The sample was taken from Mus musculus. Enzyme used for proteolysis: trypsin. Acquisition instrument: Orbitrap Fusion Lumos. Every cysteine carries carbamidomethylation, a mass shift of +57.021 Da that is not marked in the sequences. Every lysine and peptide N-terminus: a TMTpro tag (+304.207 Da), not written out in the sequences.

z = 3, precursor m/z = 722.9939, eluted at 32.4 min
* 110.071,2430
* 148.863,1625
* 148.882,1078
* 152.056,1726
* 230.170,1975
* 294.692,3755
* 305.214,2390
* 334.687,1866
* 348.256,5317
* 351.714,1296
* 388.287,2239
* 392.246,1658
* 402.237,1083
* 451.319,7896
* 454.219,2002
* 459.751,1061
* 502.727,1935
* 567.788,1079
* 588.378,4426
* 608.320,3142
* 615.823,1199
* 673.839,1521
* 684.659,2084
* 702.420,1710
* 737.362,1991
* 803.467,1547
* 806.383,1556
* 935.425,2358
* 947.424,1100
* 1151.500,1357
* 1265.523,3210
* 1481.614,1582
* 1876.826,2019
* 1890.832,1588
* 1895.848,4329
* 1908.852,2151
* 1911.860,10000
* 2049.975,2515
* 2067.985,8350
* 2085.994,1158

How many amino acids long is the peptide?
Length: 13 residues.

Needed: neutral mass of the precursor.
The neutral mass is 2165.960 Da, from (m/z − 1.00728) × 3.

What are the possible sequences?
SSEES(ph)ESEDTNHK
Match confidence: 0.98

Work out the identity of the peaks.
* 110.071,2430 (H immonium)
* 148.863,1625 (unknown)
* 148.882,1078 (unknown)
* 152.056,1726 (unknown)
* 230.170,1975 (unknown)
* 294.692,3755 (y2(2+))
* 305.214,2390 (intact tag)
* 334.687,1866 (unknown)
* 348.256,5317 (unknown)
* 351.714,1296 (y3(2+))
* 388.287,2239 (unknown)
* 392.246,1658 (b1)
* 402.237,1083 (y4(2+))
* 451.319,7896 (y1)
* 454.219,2002 (unknown)
* 459.751,1061 (y5(2+))
* 502.727,1935 (unknown)
* 567.788,1079 (y7(2+))
* 588.378,4426 (y2)
* 608.320,3142 (b3)
* 615.823,1199 (unknown)
* 673.839,1521 (unknown)
* 684.659,2084 (unknown)
* 702.420,1710 (y3)
* 737.362,1991 (b4)
* 803.467,1547 (y4)
* 806.383,1556 (b5-H3PO4)
* 935.425,2358 (b6-H3PO4)
* 947.424,1100 (unknown)
* 1151.500,1357 (b8-H3PO4)
* 1265.523,3210 (unknown)
* 1481.614,1582 (b11-H3PO4)
* 1876.826,2019 (unknown)
* 1890.832,1588 (unknown)
* 1895.848,4329 (unknown)
* 1908.852,2151 (unknown)
* 1911.860,10000 (unknown)
* 2049.975,2515 (unknown)
* 2067.985,8350 (unknown)
* 2085.994,1158 (unknown)

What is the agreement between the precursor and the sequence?
The calculated m/z is 722.9943, so the error is -0.6 ppm.

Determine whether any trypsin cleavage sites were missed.
The peptide contains none.